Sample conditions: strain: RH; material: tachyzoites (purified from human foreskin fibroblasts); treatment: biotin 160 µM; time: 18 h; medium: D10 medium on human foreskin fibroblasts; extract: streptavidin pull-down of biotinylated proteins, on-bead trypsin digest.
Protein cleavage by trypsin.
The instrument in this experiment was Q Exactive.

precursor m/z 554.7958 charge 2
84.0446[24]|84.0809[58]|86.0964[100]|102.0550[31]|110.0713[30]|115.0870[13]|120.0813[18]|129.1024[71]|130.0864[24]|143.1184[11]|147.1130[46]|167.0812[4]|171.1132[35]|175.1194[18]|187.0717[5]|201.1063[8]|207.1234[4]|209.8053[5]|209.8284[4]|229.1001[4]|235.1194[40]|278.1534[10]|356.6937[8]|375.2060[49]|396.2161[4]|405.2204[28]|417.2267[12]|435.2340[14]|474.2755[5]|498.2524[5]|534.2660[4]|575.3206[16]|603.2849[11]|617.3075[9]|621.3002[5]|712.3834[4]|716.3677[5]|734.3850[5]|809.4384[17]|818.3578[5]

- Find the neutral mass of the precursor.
  Take the m/z, subtract 1.00728, multiply what remains by 2, and you get 1107.577 Da.

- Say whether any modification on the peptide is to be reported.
  None to report.

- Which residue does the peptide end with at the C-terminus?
  It is lysine (K).

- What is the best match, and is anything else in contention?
  IGEPHTVPMK
Confidence in the match: high

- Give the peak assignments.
  147.1130 [y1], 278.1534 [y2], 375.2060 [y3], 474.2755 [y4], 575.3206 [y5], 712.3834 [y6], 356.6937 [y6 2+], 809.4384 [y7], 405.2204 [y7 2+], 498.2524 [y9 2+], 171.1132 [b2], 534.2660 [b5], 734.3850 [b7], 129.1024 [y1-H2O], 130.0864 [y1-NH3], 396.2161 [y7-H2O 2+], 617.3075 [b6-H2O], 716.3677 [b7-H2O], 143.1184 [a2], 187.0717 [int(GE)], 201.1063 [int(PM-CO)], 207.1234 [int(PH-CO)], 229.1001 [int(PM)], 235.1194 [int(PH)], 435.2340 [int(PHTV)], 84.0446 [E-H2O immonium], 84.0809 [K-NH3 immonium], 86.0964 [L/I immonium], 102.0550 [E immonium], 110.0713 [H immonium]

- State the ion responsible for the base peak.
  The signal at m/z 86.0964 is annotated L/I immonium: the immonium ion of leucine or isoleucine.

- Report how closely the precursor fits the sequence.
  From the calculated m/z, 554.7946, an error of +2.1 ppm follows.

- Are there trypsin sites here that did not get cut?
  None were missed.

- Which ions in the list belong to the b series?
  b2, b5 and b7.